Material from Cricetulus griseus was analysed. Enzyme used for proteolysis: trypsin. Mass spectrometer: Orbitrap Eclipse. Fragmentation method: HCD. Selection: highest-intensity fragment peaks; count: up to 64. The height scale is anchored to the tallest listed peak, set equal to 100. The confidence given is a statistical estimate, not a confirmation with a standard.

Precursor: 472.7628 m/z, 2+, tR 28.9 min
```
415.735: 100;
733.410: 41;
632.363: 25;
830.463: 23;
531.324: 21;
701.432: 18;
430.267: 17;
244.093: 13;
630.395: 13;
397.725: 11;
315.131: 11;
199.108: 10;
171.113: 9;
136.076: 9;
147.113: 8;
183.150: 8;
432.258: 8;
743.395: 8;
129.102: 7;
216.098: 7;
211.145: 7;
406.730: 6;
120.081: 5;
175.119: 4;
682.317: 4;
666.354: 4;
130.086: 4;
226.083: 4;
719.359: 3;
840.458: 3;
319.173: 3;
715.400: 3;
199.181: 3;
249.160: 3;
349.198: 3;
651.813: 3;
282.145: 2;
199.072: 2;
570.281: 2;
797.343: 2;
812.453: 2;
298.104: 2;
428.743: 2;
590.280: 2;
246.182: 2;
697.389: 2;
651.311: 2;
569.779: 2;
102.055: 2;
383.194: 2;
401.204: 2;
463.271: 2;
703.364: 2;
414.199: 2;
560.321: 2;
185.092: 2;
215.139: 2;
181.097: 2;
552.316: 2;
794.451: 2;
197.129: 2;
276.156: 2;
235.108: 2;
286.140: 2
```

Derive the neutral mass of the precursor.
943.511 Da. Working: subtract the proton mass 1.00728 from the m/z, then multiply by 2.

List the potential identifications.
NEAVVISGR [near certain]

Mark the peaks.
{"y5": 531.324, "y7": 701.432, "b2": 244.093, "y6": 630.395, "b3": 315.131, "int(AV)": 171.113, "y4": 432.258, "a2": 216.098, "y1": 175.119, "b2-18": 226.083, "y3": 319.173, "b3-17": 298.104, "imm. E": 102.055, "b4": 414.199}
Likely also present: IPTTTPSVK/2 at m/z 472.28, with y1 147.113, b2 211.145, y2 246.182, y4 430.267, y6 632.363, y7 733.410, y8 830.463